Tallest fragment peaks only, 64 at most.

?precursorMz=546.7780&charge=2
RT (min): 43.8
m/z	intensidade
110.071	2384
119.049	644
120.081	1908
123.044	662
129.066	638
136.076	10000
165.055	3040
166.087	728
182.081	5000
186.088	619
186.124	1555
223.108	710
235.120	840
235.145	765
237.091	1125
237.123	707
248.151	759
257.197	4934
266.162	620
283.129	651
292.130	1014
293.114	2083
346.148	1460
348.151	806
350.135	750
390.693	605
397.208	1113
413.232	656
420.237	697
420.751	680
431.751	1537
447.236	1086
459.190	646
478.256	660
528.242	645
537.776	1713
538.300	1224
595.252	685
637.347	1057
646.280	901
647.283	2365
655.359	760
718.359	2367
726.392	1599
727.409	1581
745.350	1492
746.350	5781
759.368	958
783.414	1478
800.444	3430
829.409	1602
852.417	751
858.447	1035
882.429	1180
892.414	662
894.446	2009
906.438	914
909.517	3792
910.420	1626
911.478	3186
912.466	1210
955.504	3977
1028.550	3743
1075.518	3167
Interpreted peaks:
ion	m/z
y1	182.081
y8	955.504
y8^2+	478.256
b2	266.162
b3	413.232
b5	655.359
b6	726.392
b7	783.414
b8	911.478
y2-H2O	292.130
y2-NH3	293.114
y3-NH3	350.135
b2-H2O	248.151
b5-H2O	637.347
b8-NH3	894.446
b8-H2O^2+	447.236
p-H2O^2+	537.776
H immonium	110.071
F immonium	120.081
Y immonium	136.076
Candidate: HKFIEAGQY
Reliability: almost certain
Modifications: none
Chemical formula: C51H73N13O14
Theoretical neutral mass: 1091.5400 Da
Error: +1.3 ppm
Explained intensity: 39%
Precursor neutral mass: 1091.541 Da

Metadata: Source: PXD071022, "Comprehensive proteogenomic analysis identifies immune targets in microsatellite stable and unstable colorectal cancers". Organism: Homo sapiens. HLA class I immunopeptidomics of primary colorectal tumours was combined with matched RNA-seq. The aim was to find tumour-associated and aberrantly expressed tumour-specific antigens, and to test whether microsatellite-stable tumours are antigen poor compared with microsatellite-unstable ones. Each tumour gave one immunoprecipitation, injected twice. Sample conditions: material: primary tumor tissue (colon); clinical group: colorectal adenocarcinoma; extract: HLA class I peptides (W6/32 immunoprecipitation). Prep note: protease digestion skipped. Spectra from Orbitrap Ascend.